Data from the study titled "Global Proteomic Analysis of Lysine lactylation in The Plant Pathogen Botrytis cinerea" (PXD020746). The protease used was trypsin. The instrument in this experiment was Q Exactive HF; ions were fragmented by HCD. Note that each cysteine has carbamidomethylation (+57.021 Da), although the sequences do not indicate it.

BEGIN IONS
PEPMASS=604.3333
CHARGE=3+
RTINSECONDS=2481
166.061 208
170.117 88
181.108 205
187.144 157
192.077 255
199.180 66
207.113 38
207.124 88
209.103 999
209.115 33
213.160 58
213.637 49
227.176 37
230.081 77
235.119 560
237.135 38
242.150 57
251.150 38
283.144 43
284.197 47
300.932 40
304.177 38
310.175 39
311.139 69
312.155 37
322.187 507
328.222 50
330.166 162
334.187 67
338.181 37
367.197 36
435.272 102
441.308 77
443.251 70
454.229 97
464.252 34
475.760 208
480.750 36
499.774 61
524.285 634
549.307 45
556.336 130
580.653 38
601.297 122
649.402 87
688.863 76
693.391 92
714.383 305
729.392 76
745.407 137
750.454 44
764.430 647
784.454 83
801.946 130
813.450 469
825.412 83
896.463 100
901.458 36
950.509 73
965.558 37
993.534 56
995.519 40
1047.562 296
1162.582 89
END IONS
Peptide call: AHLLK(+86.04)DPHVIFSGYK (90%)
Mods: hydroxyisobutyrylation on K5
Calculated monoisotopic mass: 1809.9778 Da
Precursor mass error: +0.2 ppm
Intensity explained: 78%
Bond coverage: 13 of 14
Precursor neutral mass: 1809.978 Da
Order not shown by the fragments: Y14-K15
Assignments: 181.108 (a2); 199.180 (internal LL-CO); 207.124 (internal PH-CO); 209.103 (b2); 213.160 (internal VI); 227.176 (internal LL); 235.119 (internal PH); 237.135 (internal HV); 251.150 (internal HL); 304.177 (b3-H2O); 310.175 (y2); 322.187 (b3); 328.222 (internal LK(+86.04)); 330.166 (internal K(+86.04)D); 334.187 (internal PHV); 367.197 (y3); 435.272 (b4); 441.308 (internal LLK(+86.04)); 443.251 (internal LK(+86.04)D); 454.229 (y4); 475.760 (y8++); 499.774 (b8++); 524.285 (y9++); 549.307 (b9++); 556.336 (internal LLK(+86.04)D); 580.653 (y14+++); 601.297 (y5); 649.402 (b5); 688.863 (y11++); 714.383 (y6); 745.407 (y12++); 764.430 (b6); 801.946 (y13++); 813.450 (y7); 950.509 (y8); 1047.562 (y9); 1162.582 (y10)